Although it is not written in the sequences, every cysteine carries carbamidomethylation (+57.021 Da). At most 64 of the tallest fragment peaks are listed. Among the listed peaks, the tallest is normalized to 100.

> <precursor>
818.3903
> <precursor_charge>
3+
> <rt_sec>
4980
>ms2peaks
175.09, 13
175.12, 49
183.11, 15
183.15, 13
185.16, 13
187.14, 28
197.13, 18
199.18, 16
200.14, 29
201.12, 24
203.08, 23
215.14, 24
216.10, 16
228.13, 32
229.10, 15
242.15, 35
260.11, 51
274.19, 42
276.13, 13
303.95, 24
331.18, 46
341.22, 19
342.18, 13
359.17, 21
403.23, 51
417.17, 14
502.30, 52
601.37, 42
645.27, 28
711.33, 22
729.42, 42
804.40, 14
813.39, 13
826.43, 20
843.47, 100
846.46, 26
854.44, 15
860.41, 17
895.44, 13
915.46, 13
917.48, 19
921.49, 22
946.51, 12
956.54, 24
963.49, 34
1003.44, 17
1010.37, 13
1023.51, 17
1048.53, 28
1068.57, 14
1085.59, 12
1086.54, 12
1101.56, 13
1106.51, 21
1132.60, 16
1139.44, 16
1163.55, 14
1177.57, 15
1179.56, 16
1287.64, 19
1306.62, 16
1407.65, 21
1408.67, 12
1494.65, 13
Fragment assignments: 175.12 y1 +R, 274.19 y2 +V, 403.23 y3 +E, 502.30 y4 +V, 601.37 y5 +V, 729.42 y6 +Q, 843.47 y7 +N, 956.54 y8 +I, 1085.59 y9 +E, 1287.64 y11 +SD, 203.08 b2 +AM, 260.11 b3 +G, 359.17 b4 +V, 1003.44 b10, 826.43 y7-NH3, 1068.57 y9-NH3, 175.09 a2, 331.18 a4, 342.18 internal-NQV, 645.27 internal-PMMGLD
Top candidate: AMGVPMMGLDYSDEINQVVEVR, almost certain, 99%
Modified residues: none
Formula: C104H169N27O35S3
Calculated mass: 2452.1437 Da
Mass error: +2.2 ppm
Bonds covered: 14 of 21
Protein: Pregnancy zone protein (Pzp, Q61838)
Protein's organism: Mus musculus
Observed mass: 2452.149 Da
Order not fixed by the main ion series: A1-M2, P5-D10, S12-D13

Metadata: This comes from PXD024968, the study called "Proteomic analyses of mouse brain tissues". The sample was prepared from Mus musculus. Proteins were cut into peptides with trypsin. The measurements used Q Exactive HF as the mass spectrometer and HCD for fragmentation.